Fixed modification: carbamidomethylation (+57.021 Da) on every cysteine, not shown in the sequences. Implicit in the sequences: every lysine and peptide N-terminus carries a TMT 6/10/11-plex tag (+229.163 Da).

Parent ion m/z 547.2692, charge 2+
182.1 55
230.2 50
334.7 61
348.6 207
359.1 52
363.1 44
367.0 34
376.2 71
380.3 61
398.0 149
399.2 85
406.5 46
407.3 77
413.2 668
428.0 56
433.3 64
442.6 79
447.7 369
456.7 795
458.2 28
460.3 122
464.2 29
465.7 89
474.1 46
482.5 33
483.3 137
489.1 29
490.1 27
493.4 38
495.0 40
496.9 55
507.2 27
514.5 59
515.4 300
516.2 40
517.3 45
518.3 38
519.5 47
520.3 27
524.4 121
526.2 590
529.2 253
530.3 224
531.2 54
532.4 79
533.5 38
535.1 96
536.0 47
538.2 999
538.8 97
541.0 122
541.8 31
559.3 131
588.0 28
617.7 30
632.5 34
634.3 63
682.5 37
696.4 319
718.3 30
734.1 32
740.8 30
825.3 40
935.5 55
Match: TEVHESY, 95%
Modifications: only the fixed ones
Calculated mass: 1092.5290 Da
Intensity explained: 46%
Backbone bonds with an ion: 5 of 6
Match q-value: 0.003
Protein's organism: Rattus norvegicus
Termini: one end was not made by the enzyme
Fragment assignments: 538.2 precursor-H2O++ | 456.7 b6++ | 413.2 b5++ | 696.4 b4+ | 348.6 b4++ | 398.0 y3+ | 559.3 b3+ | 460.3 b2+ | 535.1 y4+ | 634.3 y5+ | 182.1 y1+ | 825.3 b5+

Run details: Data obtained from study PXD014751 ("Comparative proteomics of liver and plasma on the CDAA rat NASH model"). organism=Rattus norvegicus. Protease: trypsin. Acquisition details: instrument Orbitrap Fusion Lumos, fragmentation CID. The fragment scans are low resolution (about ±0.5 m/z).